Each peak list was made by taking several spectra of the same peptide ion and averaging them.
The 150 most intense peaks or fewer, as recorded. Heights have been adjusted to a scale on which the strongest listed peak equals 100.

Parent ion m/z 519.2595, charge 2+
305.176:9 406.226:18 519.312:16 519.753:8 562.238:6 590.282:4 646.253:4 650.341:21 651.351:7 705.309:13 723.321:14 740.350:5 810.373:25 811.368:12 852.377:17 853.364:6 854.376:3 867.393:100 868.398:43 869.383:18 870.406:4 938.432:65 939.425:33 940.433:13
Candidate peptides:
  VAGC(+57.02)MITTGK | almost certain
Modified residues: carbamidomethylation on C4
Formula: C42H76N12O14S2
Calculated monoisotopic mass: 1036.5045 Da
Intensity explained: 74%
Cleavages seen: 6 of 9
What each peak is: y3 (305.18); y4 (406.23); y6 (650.34); y7 (810.37); y8 (867.39); y9 (938.43); y6 M+1 (651.35); y7 M+1 (811.37); y8 M+1 (868.40); y9 M+1 (939.43); y9 M+2 (940.43)

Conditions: Source organism: Zea mays. The technique used to fragment the peptides was CID.